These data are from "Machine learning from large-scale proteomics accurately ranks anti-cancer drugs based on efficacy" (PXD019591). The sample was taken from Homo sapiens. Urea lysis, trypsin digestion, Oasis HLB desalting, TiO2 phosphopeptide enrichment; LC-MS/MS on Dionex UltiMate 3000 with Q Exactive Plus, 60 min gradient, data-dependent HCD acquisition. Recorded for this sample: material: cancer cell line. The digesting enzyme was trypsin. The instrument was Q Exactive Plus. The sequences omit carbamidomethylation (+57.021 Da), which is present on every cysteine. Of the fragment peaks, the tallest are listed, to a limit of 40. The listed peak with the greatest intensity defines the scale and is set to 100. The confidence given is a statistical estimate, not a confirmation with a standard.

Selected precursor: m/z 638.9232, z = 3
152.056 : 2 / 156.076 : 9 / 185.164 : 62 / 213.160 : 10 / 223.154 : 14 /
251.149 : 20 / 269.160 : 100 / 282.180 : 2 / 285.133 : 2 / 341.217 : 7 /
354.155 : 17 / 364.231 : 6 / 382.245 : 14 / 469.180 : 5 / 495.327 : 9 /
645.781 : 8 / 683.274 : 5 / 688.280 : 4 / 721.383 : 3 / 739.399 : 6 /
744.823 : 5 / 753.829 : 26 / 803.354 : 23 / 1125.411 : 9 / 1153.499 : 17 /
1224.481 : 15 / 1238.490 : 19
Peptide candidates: {"LVS[Phospho]FHDDS[Phospho]DEDLLHI": "firm"}
Modifications: phosphorylation on S3 and phosphorylation on S8
Molecular formula: C77H117N19O34P2
Share of listed intensity explained: 62%
Bond coverage: 5 of 14
From protein: Cation-independent mannose-6-phosphate receptor (IGF2R, P11717)
Taxon: Homo sapiens
Precursor neutral mass: 1913.748 Da
Interpreted peaks:
152.056 : 2 (?) / 156.076 : 9 (?) / 185.164 : 62 (a2) / 213.160 : 10 (b2) / 223.154 : 14 (?) /
251.149 : 20 (y2-H2O) / 269.160 : 100 (y2) / 282.180 : 2 (b3-H3PO4) / 285.133 : 2 (internal FH) / 341.217 : 7 (?) /
354.155 : 17 (?) / 364.231 : 6 (y3-H2O) / 382.245 : 14 (y3) / 469.180 : 5 (?) / 495.327 : 9 (y4) /
645.781 : 8 (y11-H3PO4(2+)) / 683.274 : 5 (?) / 688.280 : 4 (?) / 721.383 : 3 (y6-H2O) / 739.399 : 6 (y6) /
744.823 : 5 (?) / 753.829 : 26 (?) / 803.354 : 23 (?) / 1125.411 : 9 (?) / 1153.499 : 17 (y10-H3PO4) /
1224.481 : 15 (?) / 1238.490 : 19 (?)